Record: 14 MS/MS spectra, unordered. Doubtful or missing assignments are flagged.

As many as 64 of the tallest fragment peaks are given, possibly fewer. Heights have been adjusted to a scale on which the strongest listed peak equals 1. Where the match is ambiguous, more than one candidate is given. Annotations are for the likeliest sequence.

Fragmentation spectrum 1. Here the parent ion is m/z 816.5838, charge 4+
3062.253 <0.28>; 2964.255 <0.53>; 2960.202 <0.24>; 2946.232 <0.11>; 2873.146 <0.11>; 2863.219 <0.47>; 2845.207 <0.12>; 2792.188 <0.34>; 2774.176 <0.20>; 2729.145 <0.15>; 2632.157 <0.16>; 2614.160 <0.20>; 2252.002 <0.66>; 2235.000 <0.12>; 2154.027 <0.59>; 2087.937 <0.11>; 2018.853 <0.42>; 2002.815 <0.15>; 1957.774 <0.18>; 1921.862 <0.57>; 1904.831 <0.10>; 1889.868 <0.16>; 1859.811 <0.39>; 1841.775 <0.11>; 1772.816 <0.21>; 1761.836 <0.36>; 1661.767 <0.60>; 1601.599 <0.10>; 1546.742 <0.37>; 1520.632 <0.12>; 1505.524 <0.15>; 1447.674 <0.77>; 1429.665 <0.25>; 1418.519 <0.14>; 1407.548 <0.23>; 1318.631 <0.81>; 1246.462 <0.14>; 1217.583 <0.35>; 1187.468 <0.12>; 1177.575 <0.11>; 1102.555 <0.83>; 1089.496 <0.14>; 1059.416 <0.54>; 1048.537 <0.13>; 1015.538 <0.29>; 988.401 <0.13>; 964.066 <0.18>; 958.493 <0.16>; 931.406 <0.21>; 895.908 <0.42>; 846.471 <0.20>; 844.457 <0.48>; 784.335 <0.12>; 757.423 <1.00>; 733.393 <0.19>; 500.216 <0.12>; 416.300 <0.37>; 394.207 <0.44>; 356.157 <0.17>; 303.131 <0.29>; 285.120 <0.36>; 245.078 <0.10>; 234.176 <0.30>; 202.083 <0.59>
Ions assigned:
ion	m/z
b2	202.083
internal-ED	245.078
b3-H2O	285.120
b3	303.131
b4-H2O	356.157
y3	416.300
y6	757.423
y7	844.457
y16 2+	895.908
y8	958.493
y25 3+	964.066
y10	1102.555
y11	1217.583
y12	1318.631
y13-H2O	1429.665
y13	1447.674
y14	1546.742
y15	1661.767
y16-H2O	1772.816
y17	1889.868
y19-H3PO4	2087.937
y24-H3PO4	2632.157
y25-H3PO4	2792.188
y26-H3PO4	2863.219
y25-NH3	2873.146
y27-H3PO4	2964.255
y27	3062.253
Putative IDs:
1) SNTAC[Carbamidomethyl]DGDKES[Phospho]EVEDVETDSGNSPEDLRK (near certain)
Molecular formula: C124H200N37O62PS
Theoretical neutral mass: 3262.3093 Da
Intensity explained: 55%
Observed mass: 3262.306 Da
Stretches of unproven order: S1-N2, C5-E12, S20-G21, P24-D26, L27-K29

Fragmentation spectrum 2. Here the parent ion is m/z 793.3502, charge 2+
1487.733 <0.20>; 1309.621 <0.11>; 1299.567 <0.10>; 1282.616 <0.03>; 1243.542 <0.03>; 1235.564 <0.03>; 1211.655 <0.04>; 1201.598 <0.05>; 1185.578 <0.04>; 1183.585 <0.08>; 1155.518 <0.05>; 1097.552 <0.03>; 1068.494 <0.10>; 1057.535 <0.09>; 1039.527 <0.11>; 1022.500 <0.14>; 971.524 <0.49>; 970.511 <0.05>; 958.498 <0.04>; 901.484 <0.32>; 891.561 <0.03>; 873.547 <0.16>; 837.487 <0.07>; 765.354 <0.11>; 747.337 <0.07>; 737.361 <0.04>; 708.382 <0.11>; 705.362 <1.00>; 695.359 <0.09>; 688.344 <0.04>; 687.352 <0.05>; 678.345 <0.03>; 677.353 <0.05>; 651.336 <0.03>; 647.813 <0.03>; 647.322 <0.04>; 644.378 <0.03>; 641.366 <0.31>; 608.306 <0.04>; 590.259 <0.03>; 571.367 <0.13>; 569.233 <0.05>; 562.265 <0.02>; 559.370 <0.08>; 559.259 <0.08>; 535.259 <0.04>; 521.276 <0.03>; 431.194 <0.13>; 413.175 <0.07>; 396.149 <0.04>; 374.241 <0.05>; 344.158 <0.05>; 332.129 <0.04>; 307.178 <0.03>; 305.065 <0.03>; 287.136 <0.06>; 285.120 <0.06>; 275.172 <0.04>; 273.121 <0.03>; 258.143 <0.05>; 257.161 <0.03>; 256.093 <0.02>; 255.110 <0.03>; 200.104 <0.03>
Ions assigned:
ion	m/z
internal-AQ	200.104
internal-QGS-H2O	255.110
y2-H2O	257.161
y2-NH3	258.143
internal-QGS	273.121
y2	275.172
b3	287.136
internal-PSM[Oxidation]	332.129
b4	344.158
y3	374.241
b5-H2O	413.175
b5	431.194
y4	521.276
internal-PSM[Oxidation]VQ	559.259
y5	608.306
y6-CH4SO	641.366
y6-H2O	687.352
y6-NH3	688.344
y6	705.362
y8-CH4SO	837.487
y8	901.484
y9-H3PO4	970.511
y10-H3PO4	1057.535
y9	1068.494
y10	1155.518
y12-H3PO4	1201.598
y12-CH4SO	1235.564
y12	1299.567
Putative IDs:
1) SAQGSSS[Phospho]PVPSM[Oxidation]VQK (near certain)
Molecular formula: C61H105N18O27PS
Theoretical neutral mass: 1584.6855 Da
Intensity explained: 53%
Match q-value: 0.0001
Observed mass: 1584.686 Da
Stretches of unproven order: S1-Q3, P8-V9, Q14-K15

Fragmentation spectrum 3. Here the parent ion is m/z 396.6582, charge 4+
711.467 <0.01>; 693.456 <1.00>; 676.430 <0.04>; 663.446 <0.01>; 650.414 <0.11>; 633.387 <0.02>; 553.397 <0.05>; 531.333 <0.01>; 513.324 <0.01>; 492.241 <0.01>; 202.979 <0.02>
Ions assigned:
ion	m/z
y4	492.241
Putative IDs:
1) HHY[Phospho]DSDEKSETR (long shot)
2) HHYDS[Phospho]DEKSETR (long shot)
Too few site-determining ions to place the modification firmly.
Observed mass: 1582.604 Da

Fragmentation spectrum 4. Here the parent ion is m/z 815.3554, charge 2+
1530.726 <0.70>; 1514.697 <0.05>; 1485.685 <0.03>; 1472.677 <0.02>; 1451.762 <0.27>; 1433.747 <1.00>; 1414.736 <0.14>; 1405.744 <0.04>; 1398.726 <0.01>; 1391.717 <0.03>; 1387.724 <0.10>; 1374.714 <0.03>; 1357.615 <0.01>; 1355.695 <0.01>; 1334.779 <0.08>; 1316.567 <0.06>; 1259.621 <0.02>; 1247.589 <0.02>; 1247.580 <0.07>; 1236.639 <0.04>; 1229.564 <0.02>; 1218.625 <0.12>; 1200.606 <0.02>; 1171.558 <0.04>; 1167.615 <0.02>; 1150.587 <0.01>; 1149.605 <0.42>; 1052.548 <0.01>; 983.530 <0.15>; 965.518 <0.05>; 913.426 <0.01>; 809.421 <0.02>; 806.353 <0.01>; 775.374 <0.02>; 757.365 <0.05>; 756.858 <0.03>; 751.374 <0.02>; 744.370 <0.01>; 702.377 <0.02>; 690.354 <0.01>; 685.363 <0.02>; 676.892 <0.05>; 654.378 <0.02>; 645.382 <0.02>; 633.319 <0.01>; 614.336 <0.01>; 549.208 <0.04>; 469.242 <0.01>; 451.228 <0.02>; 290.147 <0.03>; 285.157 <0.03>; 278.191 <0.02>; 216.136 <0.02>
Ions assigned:
ion	m/z
b2	216.136
b3-H3PO4	285.157
y2	290.147
b5-H3PO4	549.208
y5	633.319
precursor-H2O 2+	806.353
y8-H2O	965.518
y8	983.530
y9-H3PO4	1052.548
y10-H3PO4	1149.605
y10-H2O	1229.564
y10	1247.580
b12-H3PO4	1357.615
Putative IDs:
1) SKS[Phospho]PS[Phospho]PPRLTEDR (likely)
2) S[Phospho]KSPS[Phospho]PPRLTEDR (long shot)
Too few site-determining ions to place the modification firmly.
Observed mass: 1628.696 Da

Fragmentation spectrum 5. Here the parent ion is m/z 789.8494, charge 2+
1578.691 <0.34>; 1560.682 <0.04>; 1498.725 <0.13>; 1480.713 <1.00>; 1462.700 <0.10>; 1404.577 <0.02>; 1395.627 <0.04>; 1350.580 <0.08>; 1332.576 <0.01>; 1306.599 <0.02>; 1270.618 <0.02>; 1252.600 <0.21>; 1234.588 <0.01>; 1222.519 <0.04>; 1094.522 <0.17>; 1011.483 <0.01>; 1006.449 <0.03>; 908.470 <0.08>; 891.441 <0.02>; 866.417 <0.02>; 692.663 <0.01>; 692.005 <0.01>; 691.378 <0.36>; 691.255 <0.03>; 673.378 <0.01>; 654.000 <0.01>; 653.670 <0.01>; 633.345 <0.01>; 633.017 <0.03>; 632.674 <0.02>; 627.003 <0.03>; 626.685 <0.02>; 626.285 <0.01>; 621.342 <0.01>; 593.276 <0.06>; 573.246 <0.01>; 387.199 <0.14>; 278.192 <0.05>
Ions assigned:
ion	m/z
y3	387.199
b5	573.246
y8-H3PO4	908.470
y8	1006.449
b9	1011.483
b10-H3PO4	1094.522
y11-H3PO4	1252.600
b12-H3PO4	1306.599
y11-H2O	1332.576
y11	1350.580
b12	1404.577
precursor	1578.691
Putative IDs:
1) LDSQEPGRQT[Phospho]PDR (very likely)
Molecular formula: C60H100N21O27P
Theoretical neutral mass: 1577.6835 Da
Intensity explained: 35%
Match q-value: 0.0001
Observed mass: 1577.684 Da
Stretches of unproven order: L1-D2, S3-E5, P6-Q9, P11-D12

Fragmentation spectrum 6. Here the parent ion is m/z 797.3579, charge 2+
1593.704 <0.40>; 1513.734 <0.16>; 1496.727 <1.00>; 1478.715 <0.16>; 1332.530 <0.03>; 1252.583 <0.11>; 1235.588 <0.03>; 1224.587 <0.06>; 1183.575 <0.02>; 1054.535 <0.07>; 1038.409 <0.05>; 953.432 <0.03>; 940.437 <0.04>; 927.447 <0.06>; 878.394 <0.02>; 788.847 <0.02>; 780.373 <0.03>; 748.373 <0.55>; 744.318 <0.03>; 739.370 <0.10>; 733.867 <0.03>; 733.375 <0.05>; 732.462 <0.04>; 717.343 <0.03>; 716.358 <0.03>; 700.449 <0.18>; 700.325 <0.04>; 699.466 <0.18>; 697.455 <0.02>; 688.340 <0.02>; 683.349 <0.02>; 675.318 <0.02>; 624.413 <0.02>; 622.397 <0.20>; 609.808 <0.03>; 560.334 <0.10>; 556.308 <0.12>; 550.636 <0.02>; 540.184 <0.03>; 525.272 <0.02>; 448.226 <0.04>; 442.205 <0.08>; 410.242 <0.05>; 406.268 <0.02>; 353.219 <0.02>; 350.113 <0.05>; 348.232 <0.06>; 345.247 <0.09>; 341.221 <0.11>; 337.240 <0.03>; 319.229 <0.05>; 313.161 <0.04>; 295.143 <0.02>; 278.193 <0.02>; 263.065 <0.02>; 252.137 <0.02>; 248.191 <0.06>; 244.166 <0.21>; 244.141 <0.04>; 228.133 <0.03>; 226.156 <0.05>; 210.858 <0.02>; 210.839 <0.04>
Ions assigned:
ion	m/z
y2-H2O	226.156
b2	244.141
y2	244.166
b3-H3PO4	313.161
b4-H3PO4	442.205
b4	540.184
y6	556.308
b13-H3PO4 2+	675.318
precursor-H3PO4 2+	748.373
precursor-NH3 2+	788.847
b8-H3PO4	940.437
b8	1038.409
y10	1054.535
y11	1183.575
b12-H3PO4	1252.583
b12-H2O	1332.530
precursor	1593.704
Putative IDs:
1) RSS[Phospho]EPQLC[Carbamidomethyl]PGSAPK (toss-up)
2) RS[Phospho]SEPQLC[Carbamidomethyl]PGSAPK (toss-up)
Too few site-determining ions to place the modification firmly.
Observed mass: 1592.701 Da

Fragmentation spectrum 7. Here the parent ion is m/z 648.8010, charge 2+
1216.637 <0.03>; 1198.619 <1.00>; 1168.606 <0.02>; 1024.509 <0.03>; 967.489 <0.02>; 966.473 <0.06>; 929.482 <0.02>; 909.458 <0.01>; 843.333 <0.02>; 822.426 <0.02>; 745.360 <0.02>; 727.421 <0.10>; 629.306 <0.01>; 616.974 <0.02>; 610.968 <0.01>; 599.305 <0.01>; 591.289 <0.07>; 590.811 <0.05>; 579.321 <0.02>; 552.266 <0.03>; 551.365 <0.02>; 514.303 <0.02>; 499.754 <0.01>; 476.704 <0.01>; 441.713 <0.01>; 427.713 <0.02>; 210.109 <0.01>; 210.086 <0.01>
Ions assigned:
ion	m/z
y9-H3PO4 2+	499.754
y4	514.303
y6	727.421
y8	929.482
b10-H3PO4	1024.509
Putative IDs:
1) SIS[Phospho]SDGRPLER (likely)
2) S[Phospho]ISSDGRPLER (long shot)
3) SISS[Phospho]DGRPLER (long shot)
Too few site-determining ions to place the modification firmly.
Observed mass: 1295.587 Da

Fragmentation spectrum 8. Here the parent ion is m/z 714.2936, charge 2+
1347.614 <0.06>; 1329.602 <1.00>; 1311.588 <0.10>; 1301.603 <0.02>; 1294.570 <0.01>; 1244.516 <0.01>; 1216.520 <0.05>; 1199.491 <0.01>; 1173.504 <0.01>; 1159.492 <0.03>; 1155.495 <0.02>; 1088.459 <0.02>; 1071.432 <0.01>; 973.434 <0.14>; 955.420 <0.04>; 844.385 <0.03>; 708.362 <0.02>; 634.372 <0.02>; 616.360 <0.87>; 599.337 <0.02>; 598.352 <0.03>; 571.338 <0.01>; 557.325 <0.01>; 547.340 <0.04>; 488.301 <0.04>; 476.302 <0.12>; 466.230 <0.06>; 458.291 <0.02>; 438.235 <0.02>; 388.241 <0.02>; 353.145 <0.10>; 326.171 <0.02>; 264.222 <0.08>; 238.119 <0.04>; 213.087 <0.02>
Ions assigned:
ion	m/z
y3	388.241
y7-H3PO4	844.385
y8-H3PO4	973.434
y8	1071.432
y9-H3PO4	1088.459
b11-H3PO4	1155.495
y10-H3PO4	1159.492
y11-H3PO4	1216.520
Putative IDs:
1) LGADES[Phospho]EEEGRR (very likely)
Molecular formula: C52H87N18O27P
Theoretical neutral mass: 1426.5726 Da
Intensity explained: 10%
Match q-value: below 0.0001
Observed mass: 1426.573 Da
Stretches of unproven order: L1-D4, E5-E9, G10-R12

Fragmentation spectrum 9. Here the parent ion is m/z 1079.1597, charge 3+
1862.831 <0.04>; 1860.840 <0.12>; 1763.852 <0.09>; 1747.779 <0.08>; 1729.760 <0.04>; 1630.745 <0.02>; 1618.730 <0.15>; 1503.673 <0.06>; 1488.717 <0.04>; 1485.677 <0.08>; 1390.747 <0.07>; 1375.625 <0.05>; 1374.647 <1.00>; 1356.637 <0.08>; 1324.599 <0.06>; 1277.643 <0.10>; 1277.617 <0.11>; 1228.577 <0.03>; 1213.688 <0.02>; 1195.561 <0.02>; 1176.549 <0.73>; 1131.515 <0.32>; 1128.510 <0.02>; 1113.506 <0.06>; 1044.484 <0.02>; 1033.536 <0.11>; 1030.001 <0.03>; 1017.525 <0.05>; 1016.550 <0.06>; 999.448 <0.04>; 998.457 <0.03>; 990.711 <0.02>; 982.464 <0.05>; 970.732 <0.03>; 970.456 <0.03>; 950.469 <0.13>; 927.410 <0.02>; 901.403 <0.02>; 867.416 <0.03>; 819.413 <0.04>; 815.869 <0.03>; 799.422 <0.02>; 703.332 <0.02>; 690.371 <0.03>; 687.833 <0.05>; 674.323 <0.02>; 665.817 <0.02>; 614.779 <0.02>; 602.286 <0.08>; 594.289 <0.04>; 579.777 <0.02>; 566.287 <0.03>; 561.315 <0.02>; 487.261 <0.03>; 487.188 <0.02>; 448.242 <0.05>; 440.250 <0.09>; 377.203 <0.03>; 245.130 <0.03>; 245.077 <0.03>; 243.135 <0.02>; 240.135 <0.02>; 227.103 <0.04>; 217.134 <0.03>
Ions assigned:
ion	m/z
internal-PF-CO	217.134
internal-EP	227.103
internal-LE	243.135
internal-ED	245.077
internal-PF	245.130
y3	377.203
b4-H3PO4	440.250
y4	448.242
internal-PEME	487.188
y5	561.315
y10-H2O 2+	579.777
internal-PPPSTN	594.289
internal-PFLED	602.286
b11 2+	614.779
y12 2+	687.833
y6	690.371
y7	819.413
y8	950.469
b9-H2O	999.448
b19-H3PO4 2+	1030.001
b10-H3PO4	1033.536
y18-NH3 2+	1044.484
b10-H2O	1113.506
b10	1131.515
y10	1176.549
b11	1228.577
y11	1277.617
b12-H3PO4	1277.643
y12-H2O	1356.637
y12	1374.647
b12	1375.625
b13-H3PO4	1390.747
y13-H2O	1485.677
b13	1488.717
y13	1503.673
y14	1618.730
y15-H2O	1729.760
y15	1747.779
b16-H3PO4	1763.852
y16	1860.840
Putative IDs:
1) KLES[Phospho]PPPSTNPFLEDEPTPEMEELATEK (very likely)
2) KLESPPPS[Phospho]TNPFLEDEPTPEMEELATEK (long shot)
Too few site-determining ions to place the modification firmly.
Molecular formula: C138H216N31O54PS
Theoretical neutral mass: 3234.4567 Da
Intensity explained: 85%
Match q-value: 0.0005
Observed mass: 3234.457 Da
Stretches of unproven order: K1-N10, P19-E20, T26-K28

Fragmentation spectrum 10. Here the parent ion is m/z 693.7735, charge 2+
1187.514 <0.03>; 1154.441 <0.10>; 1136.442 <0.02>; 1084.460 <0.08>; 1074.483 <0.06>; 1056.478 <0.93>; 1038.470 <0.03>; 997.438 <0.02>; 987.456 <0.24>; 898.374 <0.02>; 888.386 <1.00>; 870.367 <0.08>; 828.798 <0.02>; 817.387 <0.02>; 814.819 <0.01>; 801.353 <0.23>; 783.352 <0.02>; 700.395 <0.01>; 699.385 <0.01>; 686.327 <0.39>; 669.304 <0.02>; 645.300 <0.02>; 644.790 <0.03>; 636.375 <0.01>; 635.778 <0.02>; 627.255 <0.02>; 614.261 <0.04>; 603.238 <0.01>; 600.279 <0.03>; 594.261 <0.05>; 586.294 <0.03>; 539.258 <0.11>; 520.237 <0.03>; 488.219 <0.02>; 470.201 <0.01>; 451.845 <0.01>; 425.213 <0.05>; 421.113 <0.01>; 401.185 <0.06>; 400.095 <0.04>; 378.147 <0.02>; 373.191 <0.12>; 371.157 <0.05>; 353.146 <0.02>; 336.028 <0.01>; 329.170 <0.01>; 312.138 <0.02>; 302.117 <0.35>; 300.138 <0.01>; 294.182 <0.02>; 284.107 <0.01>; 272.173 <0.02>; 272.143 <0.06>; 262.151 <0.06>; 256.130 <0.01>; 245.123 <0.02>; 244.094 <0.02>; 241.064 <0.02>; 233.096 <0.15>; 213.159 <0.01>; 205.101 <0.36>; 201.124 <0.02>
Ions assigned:
ion	m/z
a2	205.101
b2	233.096
y2-NH3	245.123
y2	262.151
b3-H3PO4	302.117
b3	400.095
y6 2+	401.185
y3	425.213
b5-H3PO4	488.219
y4	539.258
y10-H3PO4 2+	594.261
precursor-H3PO4 2+	644.790
y5-NH3	669.304
y5	686.327
y6	801.353
y7-H2O	870.367
y7	888.386
y8	987.456
y9-H3PO4	1056.478
y9-H2O	1136.442
y10-H3PO4	1187.514
Putative IDs:
1) TMS[Phospho]VSDFNYSR (near certain)
Molecular formula: C55H84N15O23PS
Theoretical neutral mass: 1385.5323 Da
Intensity explained: 79%
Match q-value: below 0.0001
Observed mass: 1385.532 Da
Stretches of unproven order: T1-M2, S10-R11

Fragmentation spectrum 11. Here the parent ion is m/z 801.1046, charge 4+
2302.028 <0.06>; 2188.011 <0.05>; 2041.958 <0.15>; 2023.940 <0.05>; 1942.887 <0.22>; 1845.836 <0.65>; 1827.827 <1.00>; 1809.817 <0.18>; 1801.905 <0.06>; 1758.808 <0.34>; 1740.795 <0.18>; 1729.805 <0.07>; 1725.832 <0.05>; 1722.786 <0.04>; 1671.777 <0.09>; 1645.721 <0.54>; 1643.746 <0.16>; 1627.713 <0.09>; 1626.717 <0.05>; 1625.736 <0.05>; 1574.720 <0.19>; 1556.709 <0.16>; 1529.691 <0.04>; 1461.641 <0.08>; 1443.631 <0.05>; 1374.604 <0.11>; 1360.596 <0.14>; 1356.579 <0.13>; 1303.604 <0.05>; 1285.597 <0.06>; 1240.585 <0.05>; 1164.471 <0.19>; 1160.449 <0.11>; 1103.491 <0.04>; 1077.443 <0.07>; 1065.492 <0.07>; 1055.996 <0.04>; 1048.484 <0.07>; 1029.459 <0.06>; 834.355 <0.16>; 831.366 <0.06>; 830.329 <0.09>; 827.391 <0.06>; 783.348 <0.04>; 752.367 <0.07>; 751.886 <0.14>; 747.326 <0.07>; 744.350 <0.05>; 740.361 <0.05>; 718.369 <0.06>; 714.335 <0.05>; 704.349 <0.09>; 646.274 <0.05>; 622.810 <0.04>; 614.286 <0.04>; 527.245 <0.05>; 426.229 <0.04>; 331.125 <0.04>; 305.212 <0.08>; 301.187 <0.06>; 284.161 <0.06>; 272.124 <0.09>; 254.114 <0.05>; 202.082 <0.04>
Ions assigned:
ion	m/z
internal-SN	202.082
b3-H2O	254.114
b3	272.124
y3-NH3	284.161
y3	301.187
internal-SNE	331.125
internal-PVSNE	527.245
y8	830.329
b22-H2O 2+	1055.996
y11	1160.449
y13	1356.579
b17-H2O	1627.713
b17	1645.721
b18-H2O	1740.795
b18	1758.808
b19-H2O	1827.827
b19	1845.836
b20	1942.887
b21-H2O	2023.940
b21	2041.958
Putative IDs:
1) SPSPSSPAAVNHHSSSDISPVSNESTSSS[Phospho]PGK (toss-up)
2) SPSPSSPAAVNHHSSSDISPVSNESTS[Phospho]SSPGK (long shot)
3) SPSPSSPAAVNHHSSSDISPVSNESTSS[Phospho]SPGK (long shot)
4) SPSPSSPAAVNHHSSSDISPVSNES[Phospho]TSSSPGK (long shot)
Too few site-determining ions to place the modification firmly.
Observed mass: 3200.389 Da

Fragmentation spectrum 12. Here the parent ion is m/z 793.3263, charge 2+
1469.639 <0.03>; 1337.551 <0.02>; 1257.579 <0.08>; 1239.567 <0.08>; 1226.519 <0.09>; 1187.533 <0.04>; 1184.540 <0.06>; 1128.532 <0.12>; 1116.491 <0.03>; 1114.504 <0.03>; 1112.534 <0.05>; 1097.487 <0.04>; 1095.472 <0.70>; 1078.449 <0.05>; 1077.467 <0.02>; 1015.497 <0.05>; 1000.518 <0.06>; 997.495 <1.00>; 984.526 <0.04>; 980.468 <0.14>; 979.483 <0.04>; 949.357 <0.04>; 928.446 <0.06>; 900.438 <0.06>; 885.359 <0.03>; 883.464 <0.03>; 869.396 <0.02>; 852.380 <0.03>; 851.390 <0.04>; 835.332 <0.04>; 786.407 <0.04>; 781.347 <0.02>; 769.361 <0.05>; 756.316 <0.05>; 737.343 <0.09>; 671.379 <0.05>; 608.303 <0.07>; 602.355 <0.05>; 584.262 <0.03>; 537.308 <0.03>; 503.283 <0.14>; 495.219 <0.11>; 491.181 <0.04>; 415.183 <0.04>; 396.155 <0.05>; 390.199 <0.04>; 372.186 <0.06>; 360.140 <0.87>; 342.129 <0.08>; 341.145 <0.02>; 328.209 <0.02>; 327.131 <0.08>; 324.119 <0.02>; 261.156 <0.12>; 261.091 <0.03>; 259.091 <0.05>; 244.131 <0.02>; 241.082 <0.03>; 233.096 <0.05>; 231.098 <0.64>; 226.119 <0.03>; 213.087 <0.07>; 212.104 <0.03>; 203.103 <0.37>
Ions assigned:
ion	m/z
a2	203.103
internal-PN	212.104
b2-H2O	213.087
b2	231.098
internal-EM-CO	233.096
internal-EE-H2O	241.082
y2-NH3	244.131
internal-EE	259.091
internal-EM	261.091
y2	261.156
internal-PND	327.131
b3-H2O	342.129
b3	360.140
y3-H2O	372.186
y3	390.199
b4	491.181
y4	503.283
y5	602.355
y6-H3PO4	671.379
y7-H3PO4	786.407
y8-H3PO4	900.438
y9-H3PO4	997.495
y9-H2O	1077.467
y9-NH3	1078.449
y9	1095.472
y10-H3PO4	1128.532
y10	1226.519
y11-H3PO4	1257.579
y11-H2O	1337.551
Putative IDs:
1) TEEMPNDS[Phospho]VLENK (near certain)
Molecular formula: C61H101N16O29PS
Theoretical neutral mass: 1584.6379 Da
Intensity explained: 76%
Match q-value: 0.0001
Observed mass: 1584.638 Da
Stretches of unproven order: T1-E2, P5-S8, N12-K13

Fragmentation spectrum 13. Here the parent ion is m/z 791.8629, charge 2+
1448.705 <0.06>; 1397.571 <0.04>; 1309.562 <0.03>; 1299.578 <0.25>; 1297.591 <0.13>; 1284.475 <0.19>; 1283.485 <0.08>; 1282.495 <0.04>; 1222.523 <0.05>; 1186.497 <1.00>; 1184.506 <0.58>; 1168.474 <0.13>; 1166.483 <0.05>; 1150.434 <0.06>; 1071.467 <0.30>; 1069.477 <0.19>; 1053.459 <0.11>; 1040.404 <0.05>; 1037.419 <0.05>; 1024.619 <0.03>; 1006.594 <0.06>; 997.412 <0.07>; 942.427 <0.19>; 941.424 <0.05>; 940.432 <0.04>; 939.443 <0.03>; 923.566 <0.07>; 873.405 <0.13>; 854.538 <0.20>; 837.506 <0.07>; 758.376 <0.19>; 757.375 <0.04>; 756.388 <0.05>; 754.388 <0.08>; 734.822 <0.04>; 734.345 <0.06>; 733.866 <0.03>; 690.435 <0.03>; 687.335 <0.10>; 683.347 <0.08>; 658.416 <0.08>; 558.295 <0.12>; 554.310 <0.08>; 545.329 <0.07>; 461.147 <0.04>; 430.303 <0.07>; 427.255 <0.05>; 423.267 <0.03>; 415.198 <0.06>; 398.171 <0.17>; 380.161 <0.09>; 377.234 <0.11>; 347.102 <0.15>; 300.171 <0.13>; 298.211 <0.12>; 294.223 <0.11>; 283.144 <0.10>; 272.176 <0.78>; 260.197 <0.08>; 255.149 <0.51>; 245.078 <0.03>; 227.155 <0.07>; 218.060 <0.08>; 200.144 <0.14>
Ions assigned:
ion	m/z
b2	218.060
y2	260.197
b3	347.102
y4	430.303
b4	461.147
y5	545.329
y6	658.416
y8-NH3	837.506
y8	854.538
y9-H3PO4	923.566
b9-H3PO4	940.432
Putative IDs:
1) C[Carbamidomethyl]GENTS[Phospho]PVLDAVLK (likely)
2) C[Carbamidomethyl]GENT[Phospho]SPVLDAVLK (long shot)
Too few site-determining ions to place the modification firmly.
Observed mass: 1581.711 Da

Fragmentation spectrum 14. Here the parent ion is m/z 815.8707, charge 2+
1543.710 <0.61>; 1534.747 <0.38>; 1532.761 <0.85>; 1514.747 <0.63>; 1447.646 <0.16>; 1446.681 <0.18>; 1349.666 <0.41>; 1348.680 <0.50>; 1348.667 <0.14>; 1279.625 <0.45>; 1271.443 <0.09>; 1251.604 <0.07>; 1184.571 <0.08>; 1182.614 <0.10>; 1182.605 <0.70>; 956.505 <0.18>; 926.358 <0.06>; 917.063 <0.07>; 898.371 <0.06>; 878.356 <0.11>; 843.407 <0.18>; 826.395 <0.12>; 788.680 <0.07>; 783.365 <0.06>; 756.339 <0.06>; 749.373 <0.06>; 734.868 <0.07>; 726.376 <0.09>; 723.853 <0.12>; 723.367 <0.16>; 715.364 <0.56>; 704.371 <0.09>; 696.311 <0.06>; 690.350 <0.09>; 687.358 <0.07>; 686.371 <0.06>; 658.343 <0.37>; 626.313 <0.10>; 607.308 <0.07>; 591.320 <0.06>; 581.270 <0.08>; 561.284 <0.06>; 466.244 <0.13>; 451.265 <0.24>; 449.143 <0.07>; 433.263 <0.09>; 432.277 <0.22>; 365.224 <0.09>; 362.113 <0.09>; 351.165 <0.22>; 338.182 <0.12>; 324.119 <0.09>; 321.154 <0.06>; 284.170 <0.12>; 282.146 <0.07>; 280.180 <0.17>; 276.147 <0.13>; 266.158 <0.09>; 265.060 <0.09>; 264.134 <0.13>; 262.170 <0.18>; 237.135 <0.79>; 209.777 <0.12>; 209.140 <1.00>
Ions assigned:
ion	m/z
b3-H2O	264.134
b3	282.146
b4-H3PO4	351.165
internal-PPS[Phospho]	362.113
b4	449.143
y5	561.284
y12-H3PO4 2+	626.313
y6	658.343
b7-H3PO4	690.350
y7	715.364
y14-H3PO4 2+	723.367
y8-NH3	826.395
b8-H2O	898.371
y9	956.505
y11	1182.605
y13-H3PO4	1348.680
y14	1543.710
Putative IDs:
1) SPPS[Phospho]PELQGPPSTEK (very likely)
Molecular formula: C67H108N17O28P
Theoretical neutral mass: 1629.7287 Da
Intensity explained: 32%
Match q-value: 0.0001
Observed mass: 1629.727 Da
Stretches of unproven order: P5-E6, L7-Q8, P11-K15

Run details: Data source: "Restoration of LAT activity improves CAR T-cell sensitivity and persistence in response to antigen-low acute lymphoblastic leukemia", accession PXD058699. Species of origin: Homo sapiens. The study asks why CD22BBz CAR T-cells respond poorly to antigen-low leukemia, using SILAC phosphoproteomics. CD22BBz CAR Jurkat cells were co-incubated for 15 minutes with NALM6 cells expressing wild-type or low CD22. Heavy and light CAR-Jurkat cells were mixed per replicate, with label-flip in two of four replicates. Digestion was done with trypsin. Run on Q Exactive HF-X. The peak lists were processed by MaxQuant, which moves fragments of known charge to their 1+ m/z.